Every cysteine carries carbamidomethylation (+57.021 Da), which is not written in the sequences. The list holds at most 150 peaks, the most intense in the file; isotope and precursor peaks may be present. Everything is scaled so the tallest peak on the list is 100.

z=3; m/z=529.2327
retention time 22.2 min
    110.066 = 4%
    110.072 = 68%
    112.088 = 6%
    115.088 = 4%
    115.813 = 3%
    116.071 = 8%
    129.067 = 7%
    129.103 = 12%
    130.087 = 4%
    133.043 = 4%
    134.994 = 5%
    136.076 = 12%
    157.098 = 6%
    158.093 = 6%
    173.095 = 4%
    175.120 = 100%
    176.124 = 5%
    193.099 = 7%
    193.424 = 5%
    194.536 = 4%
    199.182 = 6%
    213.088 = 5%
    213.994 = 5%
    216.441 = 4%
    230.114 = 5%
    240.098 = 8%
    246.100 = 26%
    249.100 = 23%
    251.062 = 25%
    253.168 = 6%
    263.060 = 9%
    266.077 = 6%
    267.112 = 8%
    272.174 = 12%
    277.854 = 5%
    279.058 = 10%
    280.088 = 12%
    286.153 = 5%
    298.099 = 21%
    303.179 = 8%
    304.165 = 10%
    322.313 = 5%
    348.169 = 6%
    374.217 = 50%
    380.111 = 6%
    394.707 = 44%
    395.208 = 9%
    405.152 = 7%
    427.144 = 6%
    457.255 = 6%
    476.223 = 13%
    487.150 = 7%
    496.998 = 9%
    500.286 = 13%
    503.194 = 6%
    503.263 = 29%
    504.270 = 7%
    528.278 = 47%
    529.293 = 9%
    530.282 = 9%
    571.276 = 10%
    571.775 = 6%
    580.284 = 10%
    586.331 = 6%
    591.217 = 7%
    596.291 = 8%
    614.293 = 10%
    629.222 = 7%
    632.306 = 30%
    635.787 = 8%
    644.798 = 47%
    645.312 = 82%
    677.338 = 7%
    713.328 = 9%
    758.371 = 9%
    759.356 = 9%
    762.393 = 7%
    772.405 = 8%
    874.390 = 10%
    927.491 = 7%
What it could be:
- CHEQQDREEAQR - 99%
Theoretical neutral mass: 1584.6699 Da
Error: +4.0 ppm
Share of listed intensity explained: 50%
Order not shown by the fragments: Q4-D6
Peak labels:
110.07 → immonium H
112.09 → immonium R-NH3
133.04 → a1
158.09 → y1-NH3
175.12 → y1
176.12 → y1 isotope
249.10 → internal HE-H2O
267.11 → internal HE
280.09 → b2-H2O
286.15 → y2-NH3
298.10 → b2
303.18 → y2
374.22 → y3
394.71 → y6++
395.21 → y6++ isotope
427.14 → b3
503.26 → y4
504.27 → y4 isotope
571.28 → y9-H2O++
571.78 → y9-H2O++ isotope
580.28 → y9++
614.29 → y5-H2O
632.31 → y5
635.79 → y10-H2O++
644.80 → y10++
713.33 → y11++

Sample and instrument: organism=Homo sapiens. Fragmentation = HCD.